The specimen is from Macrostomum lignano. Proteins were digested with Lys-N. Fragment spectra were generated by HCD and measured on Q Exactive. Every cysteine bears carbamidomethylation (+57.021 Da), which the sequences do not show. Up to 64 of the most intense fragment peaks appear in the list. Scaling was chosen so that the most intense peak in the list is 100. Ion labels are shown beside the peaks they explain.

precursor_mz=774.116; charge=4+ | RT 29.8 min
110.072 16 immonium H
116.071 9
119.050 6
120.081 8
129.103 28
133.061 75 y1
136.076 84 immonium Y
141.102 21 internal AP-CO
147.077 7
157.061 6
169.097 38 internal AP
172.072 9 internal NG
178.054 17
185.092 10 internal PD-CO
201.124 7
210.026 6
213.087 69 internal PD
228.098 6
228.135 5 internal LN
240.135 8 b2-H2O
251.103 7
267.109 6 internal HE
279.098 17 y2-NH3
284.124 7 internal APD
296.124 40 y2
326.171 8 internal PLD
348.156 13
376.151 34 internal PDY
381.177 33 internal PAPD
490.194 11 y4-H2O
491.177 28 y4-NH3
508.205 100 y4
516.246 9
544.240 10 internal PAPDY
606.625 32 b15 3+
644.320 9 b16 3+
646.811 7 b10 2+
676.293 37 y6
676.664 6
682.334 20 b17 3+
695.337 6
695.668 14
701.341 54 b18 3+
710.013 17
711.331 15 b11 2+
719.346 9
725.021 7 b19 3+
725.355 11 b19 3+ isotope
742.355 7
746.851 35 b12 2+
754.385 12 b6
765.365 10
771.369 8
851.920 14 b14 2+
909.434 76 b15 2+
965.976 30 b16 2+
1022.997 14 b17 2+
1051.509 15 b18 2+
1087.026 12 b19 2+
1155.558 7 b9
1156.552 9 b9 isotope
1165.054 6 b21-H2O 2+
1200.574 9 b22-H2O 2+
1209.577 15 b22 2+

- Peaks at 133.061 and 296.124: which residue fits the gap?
  Spacing 163.063 -> tyrosine (Y), residue mass 163.063.

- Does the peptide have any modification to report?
  The answer is no.

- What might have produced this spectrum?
  KERPQDTYHHEAPLDLNGASSAPAPDYN, probability 99%

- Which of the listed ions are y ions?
  y1, y2, y4 and y6.

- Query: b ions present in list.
  b6, b9, b10, b11, b12, b14, b15, b16, b17, b18, b19 and b22.